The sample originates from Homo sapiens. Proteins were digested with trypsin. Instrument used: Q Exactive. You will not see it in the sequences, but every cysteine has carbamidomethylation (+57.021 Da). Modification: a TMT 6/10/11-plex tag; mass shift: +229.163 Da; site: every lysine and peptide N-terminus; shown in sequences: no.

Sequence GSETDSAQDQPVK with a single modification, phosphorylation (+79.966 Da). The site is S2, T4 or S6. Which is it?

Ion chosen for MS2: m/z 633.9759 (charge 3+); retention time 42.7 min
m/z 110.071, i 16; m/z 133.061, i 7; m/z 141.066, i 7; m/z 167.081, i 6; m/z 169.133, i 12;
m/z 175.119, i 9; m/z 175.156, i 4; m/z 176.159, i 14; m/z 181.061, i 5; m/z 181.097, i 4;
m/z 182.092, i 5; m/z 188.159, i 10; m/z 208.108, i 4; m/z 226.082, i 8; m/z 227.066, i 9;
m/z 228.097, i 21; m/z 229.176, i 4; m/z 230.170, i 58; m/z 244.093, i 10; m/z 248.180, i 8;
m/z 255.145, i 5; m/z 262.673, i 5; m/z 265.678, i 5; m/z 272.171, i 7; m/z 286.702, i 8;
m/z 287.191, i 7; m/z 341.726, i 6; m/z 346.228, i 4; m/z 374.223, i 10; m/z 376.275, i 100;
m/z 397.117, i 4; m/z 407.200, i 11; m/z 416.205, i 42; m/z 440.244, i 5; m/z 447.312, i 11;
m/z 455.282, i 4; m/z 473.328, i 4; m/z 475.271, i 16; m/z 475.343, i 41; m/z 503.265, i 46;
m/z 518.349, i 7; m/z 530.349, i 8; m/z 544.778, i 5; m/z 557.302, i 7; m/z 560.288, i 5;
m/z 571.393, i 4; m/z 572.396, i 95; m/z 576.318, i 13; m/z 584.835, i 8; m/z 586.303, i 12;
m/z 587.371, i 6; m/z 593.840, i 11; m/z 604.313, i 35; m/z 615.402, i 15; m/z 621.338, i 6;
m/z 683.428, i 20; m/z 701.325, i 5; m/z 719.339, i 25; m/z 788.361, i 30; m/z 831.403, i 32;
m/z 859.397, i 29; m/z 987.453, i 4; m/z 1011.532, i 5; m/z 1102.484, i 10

The answer is S6, corresponding to GSETDS[Phospho]AQDQPVK. Supporting ion data: b4 at 604.313 and b5 at 719.339. Fit: S6, not T4. ion(s): b3 at 503.265, b4 at 604.313 and b5 at 719.339 | fits: S6 | does not fit: S2.

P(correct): 99%
Ions assigned: 230.170: tag ion | 244.093: int. QD | 286.702: y3++ | 287.191: b1 | 346.228: a2 | 374.223: b2 | 376.275: y1 | 475.271: a3 | 475.343: y2 | 503.265: b3 | 572.396: y3 | 576.318: a4 | 586.303: b4-H2O | 604.313: b4 | 683.428: y4-NH3 | 701.325: b5-H2O | 719.339: b5 | 788.361: b6-H3PO4 | 859.397: b7-H3PO4 | 987.453: b8-H3PO4 | 1102.484: b9-H3PO4